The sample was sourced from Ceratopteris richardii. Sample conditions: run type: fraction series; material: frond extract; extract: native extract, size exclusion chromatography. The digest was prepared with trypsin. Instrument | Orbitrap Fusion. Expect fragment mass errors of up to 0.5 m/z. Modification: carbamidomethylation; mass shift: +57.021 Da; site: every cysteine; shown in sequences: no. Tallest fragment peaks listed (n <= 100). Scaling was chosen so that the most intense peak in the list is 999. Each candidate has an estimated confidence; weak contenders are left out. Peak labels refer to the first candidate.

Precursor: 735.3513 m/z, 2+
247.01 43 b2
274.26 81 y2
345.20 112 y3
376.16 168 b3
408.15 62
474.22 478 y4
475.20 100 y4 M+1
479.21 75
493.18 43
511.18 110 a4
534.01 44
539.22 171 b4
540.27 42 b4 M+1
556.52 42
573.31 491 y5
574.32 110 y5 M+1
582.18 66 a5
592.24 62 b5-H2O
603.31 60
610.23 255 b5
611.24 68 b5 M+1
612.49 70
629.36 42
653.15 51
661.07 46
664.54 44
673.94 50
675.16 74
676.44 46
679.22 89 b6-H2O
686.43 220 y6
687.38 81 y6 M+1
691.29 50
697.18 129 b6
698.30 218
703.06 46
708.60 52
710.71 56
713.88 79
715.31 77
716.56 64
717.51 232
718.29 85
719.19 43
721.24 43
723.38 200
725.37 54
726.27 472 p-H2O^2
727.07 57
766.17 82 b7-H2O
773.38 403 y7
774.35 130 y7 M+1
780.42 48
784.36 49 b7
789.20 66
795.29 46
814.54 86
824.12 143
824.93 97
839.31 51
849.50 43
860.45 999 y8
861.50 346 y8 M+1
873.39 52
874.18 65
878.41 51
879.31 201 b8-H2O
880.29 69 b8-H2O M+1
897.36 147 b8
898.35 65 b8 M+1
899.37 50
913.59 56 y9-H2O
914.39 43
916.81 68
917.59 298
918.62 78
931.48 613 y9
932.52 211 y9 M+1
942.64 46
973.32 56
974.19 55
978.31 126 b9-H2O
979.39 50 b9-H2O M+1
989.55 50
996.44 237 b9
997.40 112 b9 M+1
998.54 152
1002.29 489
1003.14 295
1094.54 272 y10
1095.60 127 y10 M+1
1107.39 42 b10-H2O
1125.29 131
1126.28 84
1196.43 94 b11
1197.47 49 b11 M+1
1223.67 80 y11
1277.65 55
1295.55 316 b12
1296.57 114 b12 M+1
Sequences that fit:
#1 MDEYASSLVEAVR [confident, 99%]
Formula: C62H100N16O23S | Precursor mass error: +0.9 ppm | Share of listed intensity explained: 63% | Bond coverage: 11 of 12 | Protein: phosphoglucomutase (alpha-D-glucose-1,6-bisphosphate-dependent) (KP509_39G013100, A0A8T2PY76) | Taxon: Ceratopteris richardii | Specificity: one end was not made by the enzyme | Order taken from the database: M1-D2